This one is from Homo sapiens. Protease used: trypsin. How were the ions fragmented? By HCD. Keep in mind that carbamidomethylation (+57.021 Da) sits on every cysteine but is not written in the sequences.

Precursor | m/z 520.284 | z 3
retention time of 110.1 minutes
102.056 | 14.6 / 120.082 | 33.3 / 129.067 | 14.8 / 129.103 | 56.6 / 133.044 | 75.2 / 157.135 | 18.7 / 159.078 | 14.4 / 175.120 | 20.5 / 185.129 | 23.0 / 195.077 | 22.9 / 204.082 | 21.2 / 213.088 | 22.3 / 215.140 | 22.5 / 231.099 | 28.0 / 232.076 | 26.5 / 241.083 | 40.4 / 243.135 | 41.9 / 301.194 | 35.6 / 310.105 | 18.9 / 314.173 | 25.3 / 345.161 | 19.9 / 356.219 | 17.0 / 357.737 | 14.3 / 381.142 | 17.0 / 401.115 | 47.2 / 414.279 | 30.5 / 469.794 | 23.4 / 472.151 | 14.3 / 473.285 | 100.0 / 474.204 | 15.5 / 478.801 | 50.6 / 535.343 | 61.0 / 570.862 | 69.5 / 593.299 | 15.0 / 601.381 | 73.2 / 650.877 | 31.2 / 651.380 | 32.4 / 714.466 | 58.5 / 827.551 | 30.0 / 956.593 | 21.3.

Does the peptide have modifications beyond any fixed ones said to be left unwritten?
No reportable modification.

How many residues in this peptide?
Its length is 14 residues.

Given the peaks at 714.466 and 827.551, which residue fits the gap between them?
Spacing 113.085 -> leucine or isoleucine (L/I), residue mass 113.084.

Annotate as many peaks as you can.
{"a1": 102.056, "int(GA)": 129.067, "immonium C(cam)": 133.044, "int(AL-CO)": 157.135, "y1": 175.120, "int(AL)": 185.129, "int(CA-CO)": 204.082, "int(LE-CO)": 215.140, "a2": 231.099, "int(CA)": 232.076, "b2-H2O": 241.083, "int(LE)": 243.135, "y6²⁺": 301.194, "int(ALE)": 314.173, "int(CAL)": 345.161, "int(LEI)": 356.219, "y7²⁺": 357.737, "b3-H2O": 401.115, "y8²⁺": 414.279, "y9-H2O²⁺": 469.794, "b4-H2O": 472.151, "y5": 473.285, "int(ECAL)": 474.204, "y9²⁺": 478.801, "y10²⁺": 535.343, "y11²⁺": 570.862, "y6": 601.381, "y12²⁺": 650.877, "y12²⁺+i": 651.380, "y7": 714.466, "y8": 827.551, "y9": 956.593}

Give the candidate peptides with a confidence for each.
EECALEIIKGGALR
Certainty: 99%

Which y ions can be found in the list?
y1, y5, y6, y7, y8, y9, y10, y11 and y12.